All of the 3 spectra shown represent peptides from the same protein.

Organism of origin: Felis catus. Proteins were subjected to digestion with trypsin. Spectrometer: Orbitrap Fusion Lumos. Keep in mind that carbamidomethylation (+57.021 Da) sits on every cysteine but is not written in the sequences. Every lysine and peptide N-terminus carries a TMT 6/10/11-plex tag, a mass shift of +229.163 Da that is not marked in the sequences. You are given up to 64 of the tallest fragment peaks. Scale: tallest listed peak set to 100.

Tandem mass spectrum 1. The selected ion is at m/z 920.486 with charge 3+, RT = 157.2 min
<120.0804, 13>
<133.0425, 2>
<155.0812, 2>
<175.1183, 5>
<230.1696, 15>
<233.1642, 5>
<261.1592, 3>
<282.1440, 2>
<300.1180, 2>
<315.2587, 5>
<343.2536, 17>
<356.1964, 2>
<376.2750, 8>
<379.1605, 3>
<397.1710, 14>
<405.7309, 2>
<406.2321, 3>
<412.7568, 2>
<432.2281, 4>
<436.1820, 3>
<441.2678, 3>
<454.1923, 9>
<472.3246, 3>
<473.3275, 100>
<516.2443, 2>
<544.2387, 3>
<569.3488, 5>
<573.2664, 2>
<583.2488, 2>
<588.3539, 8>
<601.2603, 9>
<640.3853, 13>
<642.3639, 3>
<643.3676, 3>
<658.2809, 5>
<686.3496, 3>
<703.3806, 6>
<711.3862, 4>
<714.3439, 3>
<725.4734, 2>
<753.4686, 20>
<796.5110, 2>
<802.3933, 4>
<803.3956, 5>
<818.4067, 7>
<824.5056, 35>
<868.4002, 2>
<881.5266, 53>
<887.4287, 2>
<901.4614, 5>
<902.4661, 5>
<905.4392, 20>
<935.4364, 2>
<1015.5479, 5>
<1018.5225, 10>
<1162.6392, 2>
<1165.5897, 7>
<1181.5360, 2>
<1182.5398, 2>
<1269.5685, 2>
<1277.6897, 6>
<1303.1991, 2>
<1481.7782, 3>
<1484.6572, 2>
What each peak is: y1 at 376.2750, y2 at 473.3275, y3 at 588.3539, y4 at 703.3806, y5 at 818.4067, y6 at 905.4392, y7 at 1018.5225, y8 at 1165.5897, b1 at 343.2536, b3 at 569.3488, b4 at 640.3853, b5 at 753.4686, b6 at 824.5056, b7 at 881.5266, b11 at 1277.6897, b13 at 1481.7782, y4-NH3 at 686.3496, y6-H2O at 887.4287, a1 at 315.2587, a5 at 725.4734, a6 at 796.5110, int(GP) at 155.0812, int(LF-CO) at 233.1642, int(LF) at 261.1592, int(PPS) at 282.1440, int(PSD) at 300.1180, int(PPSD) at 397.1710, int(PPSDF) at 544.2387, int(PPSDFG) at 601.2603, immonium F at 120.0804, tag ion at 230.1696
Leading candidate: IPEALAGPPSDFGLFLSDDDPK 0.99

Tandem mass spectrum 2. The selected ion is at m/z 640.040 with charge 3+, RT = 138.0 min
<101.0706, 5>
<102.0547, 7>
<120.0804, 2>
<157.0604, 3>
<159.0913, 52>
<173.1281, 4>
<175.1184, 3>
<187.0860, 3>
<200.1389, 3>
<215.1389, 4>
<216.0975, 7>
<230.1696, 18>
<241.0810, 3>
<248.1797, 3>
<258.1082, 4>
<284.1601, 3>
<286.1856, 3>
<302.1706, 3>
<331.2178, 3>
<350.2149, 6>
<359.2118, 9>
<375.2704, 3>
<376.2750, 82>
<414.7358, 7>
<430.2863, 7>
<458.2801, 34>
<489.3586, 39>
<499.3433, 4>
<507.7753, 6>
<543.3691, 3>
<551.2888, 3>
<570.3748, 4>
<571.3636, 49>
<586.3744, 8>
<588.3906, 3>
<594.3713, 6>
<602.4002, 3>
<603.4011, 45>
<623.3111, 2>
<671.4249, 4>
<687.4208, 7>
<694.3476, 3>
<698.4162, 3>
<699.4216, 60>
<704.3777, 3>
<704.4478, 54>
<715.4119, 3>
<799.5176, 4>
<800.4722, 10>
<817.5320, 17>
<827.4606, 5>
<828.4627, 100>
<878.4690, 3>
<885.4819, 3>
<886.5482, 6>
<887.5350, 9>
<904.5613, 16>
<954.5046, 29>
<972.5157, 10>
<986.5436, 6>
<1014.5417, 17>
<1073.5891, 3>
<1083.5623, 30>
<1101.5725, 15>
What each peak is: y1 at 376.2750, y2 at 489.3586, y3 at 603.4011, y4 at 704.4478, y5 at 817.5320, y6 at 904.5613, b1 at 359.2118, b2 at 458.2801, b3 at 571.3636, b4 at 699.4216, b5 at 828.4627, b6 at 1014.5417, b7 at 1101.5725, y3-NH3 at 586.3744, y4-NH3 at 687.4208, y5-H2O at 799.5176, y6-H2O at 886.5482, y6-NH3 at 887.5350, b7-H2O at 1083.5623, a1 at 331.2178, a2 at 430.2863, a3 at 543.3691, a4 at 671.4249, a5 at 800.4722, a6 at 986.5436, int(LT) at 215.1389, int(TN) at 216.0975, int(QE) at 258.1082, int(SLT-H2O) at 284.1601, int(SLT) at 302.1706, immonium Q at 101.0706, immonium E at 102.0547, immonium W at 159.0913, tag ion at 230.1696
Leading candidate: EVIQEWSLTNIK 0.99

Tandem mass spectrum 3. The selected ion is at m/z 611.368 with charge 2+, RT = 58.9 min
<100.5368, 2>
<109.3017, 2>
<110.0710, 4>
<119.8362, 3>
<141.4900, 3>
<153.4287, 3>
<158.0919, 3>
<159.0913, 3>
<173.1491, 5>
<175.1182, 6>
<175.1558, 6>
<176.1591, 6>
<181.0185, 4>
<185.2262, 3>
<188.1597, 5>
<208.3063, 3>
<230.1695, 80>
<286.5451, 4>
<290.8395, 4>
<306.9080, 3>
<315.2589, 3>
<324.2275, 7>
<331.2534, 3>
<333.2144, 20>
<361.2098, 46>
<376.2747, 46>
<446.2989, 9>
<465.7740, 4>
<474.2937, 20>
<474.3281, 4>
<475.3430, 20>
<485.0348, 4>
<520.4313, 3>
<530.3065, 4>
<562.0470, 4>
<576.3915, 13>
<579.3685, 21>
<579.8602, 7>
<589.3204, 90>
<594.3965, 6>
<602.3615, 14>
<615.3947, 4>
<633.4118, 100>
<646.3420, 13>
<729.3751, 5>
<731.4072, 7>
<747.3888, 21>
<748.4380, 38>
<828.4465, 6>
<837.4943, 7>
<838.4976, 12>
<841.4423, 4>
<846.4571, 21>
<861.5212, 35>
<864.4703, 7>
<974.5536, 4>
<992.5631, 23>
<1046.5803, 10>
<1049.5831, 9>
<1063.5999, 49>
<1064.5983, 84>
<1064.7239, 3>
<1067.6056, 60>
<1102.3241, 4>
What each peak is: y1 at 376.2747, y2 at 475.3430, y3 at 576.3915, y4 at 633.4118, y5 at 748.4380, y6 at 861.5212, b1 at 361.2098, b2 at 474.2937, b3 at 589.3204, b4 at 646.3420, b5 at 747.3888, b6 at 846.4571, y5-NH3 at 731.4072, b5-H2O at 729.3751, b6-H2O at 828.4465, a1 at 333.2144, a2 at 446.2989, precursor-H2O^2 at 602.3615, tag ion at 230.1695
Leading candidate: MLDGTVK 0.99

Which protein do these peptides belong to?
Talin 1 (TLN1, A0ABI7X3Y4).